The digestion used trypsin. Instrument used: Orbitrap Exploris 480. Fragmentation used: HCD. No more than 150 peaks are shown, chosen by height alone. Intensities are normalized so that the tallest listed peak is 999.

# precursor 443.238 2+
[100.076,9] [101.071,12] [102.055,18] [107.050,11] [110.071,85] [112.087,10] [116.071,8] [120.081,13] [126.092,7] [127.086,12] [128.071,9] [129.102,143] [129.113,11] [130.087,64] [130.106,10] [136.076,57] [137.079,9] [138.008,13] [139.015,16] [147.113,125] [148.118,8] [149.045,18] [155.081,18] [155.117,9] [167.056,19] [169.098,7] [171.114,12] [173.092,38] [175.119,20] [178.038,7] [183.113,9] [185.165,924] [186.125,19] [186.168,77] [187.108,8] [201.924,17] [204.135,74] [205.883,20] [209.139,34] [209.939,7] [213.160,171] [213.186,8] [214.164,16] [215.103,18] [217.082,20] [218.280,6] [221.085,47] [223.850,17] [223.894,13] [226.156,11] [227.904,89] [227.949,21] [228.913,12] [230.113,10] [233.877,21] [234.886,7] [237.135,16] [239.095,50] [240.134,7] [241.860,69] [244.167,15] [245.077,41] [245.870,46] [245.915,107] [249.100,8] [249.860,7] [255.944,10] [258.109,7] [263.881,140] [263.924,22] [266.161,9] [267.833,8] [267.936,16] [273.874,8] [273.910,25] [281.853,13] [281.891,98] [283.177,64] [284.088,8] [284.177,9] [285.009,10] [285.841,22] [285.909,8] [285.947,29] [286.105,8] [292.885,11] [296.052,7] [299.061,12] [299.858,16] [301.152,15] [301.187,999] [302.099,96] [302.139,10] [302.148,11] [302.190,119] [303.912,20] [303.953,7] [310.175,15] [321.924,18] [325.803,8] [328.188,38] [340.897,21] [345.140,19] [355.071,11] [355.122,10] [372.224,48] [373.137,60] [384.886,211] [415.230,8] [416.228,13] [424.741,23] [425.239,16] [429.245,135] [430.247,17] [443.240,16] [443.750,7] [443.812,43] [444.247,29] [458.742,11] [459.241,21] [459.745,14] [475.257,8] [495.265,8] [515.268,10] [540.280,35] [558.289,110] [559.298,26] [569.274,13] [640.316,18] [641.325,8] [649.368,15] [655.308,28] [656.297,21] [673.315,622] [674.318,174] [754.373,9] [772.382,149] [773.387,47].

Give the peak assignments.
147.113: y1 +K | 204.135: y2 +G | 301.187: y3 +P | 372.224: y4 +A | 429.245: y5 +G | 558.289: y6 +E | 673.315: y7 +D | 772.382: y8 +V | 213.160: b2 +LV | 328.188: b3 +D | 129.102: y1-H2O | 130.087: y1-NH3 | 186.125: y2-H2O | 187.108: y2-NH3 | 283.177: y3-H2O | 540.280: y6-H2O | 655.308: y7-H2O | 754.373: y8-H2O | 310.175: b3-H2O | 185.165: a2 | 443.240: precursor²⁺ | 127.086: internal-PG-CO | 155.081: internal-PG | 169.098: internal-AP | 215.103: internal-VD | 217.082: internal-DE-CO | 245.077: internal-DE | 258.109: internal-EGA | 284.088: internal-DEG-H2O | 302.099: internal-DEG | 373.137: internal-DEGA | 102.055: E immonium | 130.106: y1-H2O iso1 | 148.118: y1 iso1 | 186.168: a2 iso1 | 214.164: b2 iso1 | 430.247: y5 iso1 | 559.298: y6 iso1 | 674.318: y7 iso1 | 773.387: y8 iso1

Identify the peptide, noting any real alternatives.
LVDEGAPGK
Match confidence: confident, 99%

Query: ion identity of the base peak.
The ion observed at m/z 301.187 is y3. It represents the last 3 residues (PGK), charge 1+.